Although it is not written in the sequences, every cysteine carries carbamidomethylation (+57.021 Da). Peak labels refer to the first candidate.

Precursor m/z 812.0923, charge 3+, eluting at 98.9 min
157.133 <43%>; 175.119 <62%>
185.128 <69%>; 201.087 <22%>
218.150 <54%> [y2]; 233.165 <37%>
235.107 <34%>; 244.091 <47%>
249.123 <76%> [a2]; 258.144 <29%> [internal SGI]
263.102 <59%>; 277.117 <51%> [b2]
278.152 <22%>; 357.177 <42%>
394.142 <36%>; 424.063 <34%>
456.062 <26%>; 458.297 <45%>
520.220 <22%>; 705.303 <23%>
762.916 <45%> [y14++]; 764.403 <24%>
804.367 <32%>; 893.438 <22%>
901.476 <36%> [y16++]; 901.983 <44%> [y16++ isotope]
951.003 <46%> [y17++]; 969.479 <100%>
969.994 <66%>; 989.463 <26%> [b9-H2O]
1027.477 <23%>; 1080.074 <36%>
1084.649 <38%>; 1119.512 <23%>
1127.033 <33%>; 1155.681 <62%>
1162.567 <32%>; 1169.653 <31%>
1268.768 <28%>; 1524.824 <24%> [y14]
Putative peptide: FESGIVYNPVTLRPDQTIADAK
ID confidence: 60%

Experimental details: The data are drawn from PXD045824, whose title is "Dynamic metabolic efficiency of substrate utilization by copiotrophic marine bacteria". The study covers Alteromonas macleodii and Ruegeria pomeroyi DSS-3. Conditions of this sample: strain: DSS-3; material: cells; medium: acetate. Enzyme used for proteolysis: trypsin. The measurements were made on Orbitrap Fusion.